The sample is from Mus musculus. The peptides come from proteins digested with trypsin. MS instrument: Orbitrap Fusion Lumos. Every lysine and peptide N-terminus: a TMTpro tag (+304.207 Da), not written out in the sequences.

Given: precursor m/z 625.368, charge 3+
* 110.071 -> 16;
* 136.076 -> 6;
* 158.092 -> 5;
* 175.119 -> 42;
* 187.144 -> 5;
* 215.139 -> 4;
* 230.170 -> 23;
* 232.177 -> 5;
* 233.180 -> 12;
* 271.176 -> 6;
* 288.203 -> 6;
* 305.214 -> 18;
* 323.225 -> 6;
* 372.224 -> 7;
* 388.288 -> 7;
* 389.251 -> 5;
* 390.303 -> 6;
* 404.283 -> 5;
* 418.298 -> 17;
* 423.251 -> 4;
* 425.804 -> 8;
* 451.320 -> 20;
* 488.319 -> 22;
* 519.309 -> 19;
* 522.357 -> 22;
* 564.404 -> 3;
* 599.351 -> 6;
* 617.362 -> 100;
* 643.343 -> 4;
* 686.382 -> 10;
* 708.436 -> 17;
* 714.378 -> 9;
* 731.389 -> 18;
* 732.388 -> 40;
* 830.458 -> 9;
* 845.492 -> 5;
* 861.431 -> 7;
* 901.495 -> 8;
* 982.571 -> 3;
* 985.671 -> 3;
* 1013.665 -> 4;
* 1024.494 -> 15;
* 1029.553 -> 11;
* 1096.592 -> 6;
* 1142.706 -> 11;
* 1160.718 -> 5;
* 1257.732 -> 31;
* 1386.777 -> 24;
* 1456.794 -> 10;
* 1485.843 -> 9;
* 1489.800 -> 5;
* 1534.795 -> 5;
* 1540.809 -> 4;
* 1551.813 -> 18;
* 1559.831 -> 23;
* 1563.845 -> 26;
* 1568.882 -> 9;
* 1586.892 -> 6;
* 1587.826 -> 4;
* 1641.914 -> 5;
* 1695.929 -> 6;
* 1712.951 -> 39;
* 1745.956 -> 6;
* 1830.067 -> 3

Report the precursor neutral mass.
In daltons, 1873.082, from (m/z − 1.00728) × 3.

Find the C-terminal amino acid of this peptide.
R (arginine).

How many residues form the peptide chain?
Length: 10 residues.

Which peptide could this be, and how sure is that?
LKYEN[+0.9840]EVTLR (99%)

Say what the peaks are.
[(136.08, "immonium Y"), (158.09, "y1-NH3"), (175.12, "y1"), (187.14, "internal TL-CO"), (215.14, "internal TL"), (271.18, "y2-NH3"), (288.20, "y2"), (305.21, "cleaved tag"), (372.22, "y3-NH3"), (389.25, "y3"), (390.30, "a1"), (418.30, "b1"), (425.80, "b2(2+)"), (488.32, "y4"), (599.35, "y5-H2O"), (617.36, "y5"), (714.38, "y6-H2O"), (732.39, "y6"), (861.43, "y7"), (985.67, "a3"), (1013.67, "b3"), (1024.49, "y8"), (1142.71, "b4"), (1257.73, "b5"), (1386.78, "b6"), (1456.79, "y9"), (1485.84, "b7"), (1568.88, "b8-H2O"), (1586.89, "b8")]